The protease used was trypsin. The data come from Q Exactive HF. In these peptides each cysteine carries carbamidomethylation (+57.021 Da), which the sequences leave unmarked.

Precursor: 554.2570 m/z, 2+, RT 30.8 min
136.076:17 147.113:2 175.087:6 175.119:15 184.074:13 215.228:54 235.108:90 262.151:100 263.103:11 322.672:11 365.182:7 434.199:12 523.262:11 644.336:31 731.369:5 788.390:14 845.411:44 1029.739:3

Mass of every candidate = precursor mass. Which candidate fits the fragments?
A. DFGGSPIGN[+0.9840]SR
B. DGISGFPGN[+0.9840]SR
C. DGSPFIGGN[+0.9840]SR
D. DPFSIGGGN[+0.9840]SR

A, namely DFGGSPIGN[+0.9840]SR. Series b and y, matched ions: 9 for A, 3 for B, 3 for C and 3 for D.

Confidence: 99%
Peak annotations:
m/z 175.119: y1
m/z 235.108: a2
m/z 262.151: y2
m/z 263.103: b2
m/z 322.672: y6(2+)
m/z 434.199: y4
m/z 644.336: y6
m/z 731.369: y7
m/z 788.390: y8
m/z 845.411: y9